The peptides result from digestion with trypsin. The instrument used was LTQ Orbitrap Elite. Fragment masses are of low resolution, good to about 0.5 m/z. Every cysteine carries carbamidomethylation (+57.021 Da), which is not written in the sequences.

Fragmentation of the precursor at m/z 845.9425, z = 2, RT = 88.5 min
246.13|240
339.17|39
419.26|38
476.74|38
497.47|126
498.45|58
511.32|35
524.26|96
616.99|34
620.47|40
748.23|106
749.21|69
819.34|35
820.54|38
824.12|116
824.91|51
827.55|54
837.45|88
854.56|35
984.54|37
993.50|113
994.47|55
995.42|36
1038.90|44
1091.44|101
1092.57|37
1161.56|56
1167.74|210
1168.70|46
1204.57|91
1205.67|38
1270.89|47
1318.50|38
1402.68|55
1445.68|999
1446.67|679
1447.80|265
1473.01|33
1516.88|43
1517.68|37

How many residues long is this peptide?
Its length is 15 residues.

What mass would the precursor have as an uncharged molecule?
A neutral mass of 1689.870 Da follows from (m/z − 1.00728) × 2.

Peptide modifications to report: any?
No modifications to list.

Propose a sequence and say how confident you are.
TALALLDRPSEYDAR
Probability: 99%

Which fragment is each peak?
246.13 = y2, 339.17 = b4-H2O, 497.47 = y8^2, 524.26 = y4, 819.34 = y7-H2O, 820.54 = y7-NH3, 854.56 = b8, 993.50 = y8, 994.47 = y8 isotope, 1091.44 = y9-NH3, 1092.57 = y9-NH3 isotope, 1167.74 = b11, 1168.70 = b11 isotope, 1204.57 = y10-NH3, 1205.67 = y10-NH3 isotope, 1445.68 = b13, 1446.67 = b13 isotope, 1516.88 = b14, 1517.68 = b14 isotope

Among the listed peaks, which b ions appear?
b8, b11, b13 and b14.